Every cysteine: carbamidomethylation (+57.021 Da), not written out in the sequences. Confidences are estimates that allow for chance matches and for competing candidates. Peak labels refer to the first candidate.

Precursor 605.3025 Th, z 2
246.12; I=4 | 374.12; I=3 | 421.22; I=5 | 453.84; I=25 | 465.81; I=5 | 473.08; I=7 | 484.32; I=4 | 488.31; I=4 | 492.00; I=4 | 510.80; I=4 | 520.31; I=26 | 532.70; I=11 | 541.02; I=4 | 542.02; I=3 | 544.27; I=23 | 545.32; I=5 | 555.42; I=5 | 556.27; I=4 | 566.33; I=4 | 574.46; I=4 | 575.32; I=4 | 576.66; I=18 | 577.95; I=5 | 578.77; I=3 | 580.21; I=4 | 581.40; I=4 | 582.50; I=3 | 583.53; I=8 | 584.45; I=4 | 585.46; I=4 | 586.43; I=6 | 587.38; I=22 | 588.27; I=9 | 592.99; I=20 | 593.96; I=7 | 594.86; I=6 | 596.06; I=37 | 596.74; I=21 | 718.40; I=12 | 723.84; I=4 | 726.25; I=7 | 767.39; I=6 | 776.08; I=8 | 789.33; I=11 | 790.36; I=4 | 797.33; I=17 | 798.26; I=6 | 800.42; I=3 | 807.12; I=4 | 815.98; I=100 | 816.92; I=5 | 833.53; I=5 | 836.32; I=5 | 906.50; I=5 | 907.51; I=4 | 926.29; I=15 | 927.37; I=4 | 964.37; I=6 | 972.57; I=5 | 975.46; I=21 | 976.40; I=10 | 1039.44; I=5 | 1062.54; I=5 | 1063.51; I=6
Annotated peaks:
y2	246.12
y6	718.40
y7	789.33
y9	975.46
y10	1062.54
b4	421.22
b6	592.99
b9	964.37
b10	1063.51
prec-H2O++	596.06
b6 isotope	593.96
y7 isotope	790.36
y9 isotope	976.40
Proposed sequence: FSGEATEELVK
Estimated confidence: near certain
Other contenders: none
Modifications: none; Calculated monoisotopic mass: 1208.5925 Da; Precursor error: -1.7 ppm; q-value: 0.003; Protein's organism: Ceratopteris richardii

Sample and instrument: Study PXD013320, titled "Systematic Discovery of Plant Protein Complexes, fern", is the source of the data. Taxonomy: Ceratopteris richardii. The sample: run type: fraction series; material: frond extract; extract: native extract, size exclusion chromatography. The protein sample was treated with trypsin for digestion. The measurements were made on Orbitrap Fusion. Expect fragment mass errors of up to 0.5 m/z.